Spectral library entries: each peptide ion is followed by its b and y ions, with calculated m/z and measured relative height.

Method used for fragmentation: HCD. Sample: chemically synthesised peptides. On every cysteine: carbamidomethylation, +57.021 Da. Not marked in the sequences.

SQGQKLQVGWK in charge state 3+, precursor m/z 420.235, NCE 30
147.11	420	y1+
216.10	559	b2+
245.14	20	y4++
273.12	10	b3+
333.19	200	y2+
390.21	649	y3+
401.18	50	b4+
429.76	410	y7++
489.28	569	y4+
493.79	30	y8++
522.30	999	y9++
617.34	370	y5+
642.36	50	b6+
730.42	799	y6+
770.42	20	b7+
858.52	569	y7+

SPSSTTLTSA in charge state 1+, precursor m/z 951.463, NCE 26
272.12	307	b3+
359.16	261	b4+
460.20	353	b5+
492.27	215	y5+
561.25	400	b6+
674.34	999	b7+
775.38	845	b8+
862.42	400	b9+

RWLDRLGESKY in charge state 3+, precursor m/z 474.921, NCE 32
182.08	390	y1+
199.11	20	y3++
310.18	70	y2+
364.20	829	b5++
397.21	50	y3+
420.75	40	b6++
449.26	210	b7++
513.78	999	b8++
557.29	659	b9++
583.27	30	y5+
621.34	809	b10++
696.36	40	y6+
727.40	60	b5+
1026.55	50	b8+

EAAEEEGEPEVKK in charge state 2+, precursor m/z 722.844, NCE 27
147.11	200	y1+
201.09	579	b2+
272.12	260	b3+
275.21	330	y2+
374.28	190	y3+
401.17	270	b4+
458.24	10	y8++
503.32	30	y4+
522.76	110	y9++
530.21	170	b5+
587.29	250	y10++
600.37	999	y5+
622.80	999	y11++
658.32	290	y12++
659.25	150	b6+
716.27	100	b7+
729.41	110	y6+
786.44	919	y7+
845.32	250	b8+
915.48	769	y8+
942.37	20	b9+
1044.52	729	y9+
1071.41	70	b10+
1170.48	100	b11+
1173.56	360	y10+
1244.60	220	y11+
1298.57	30	b12+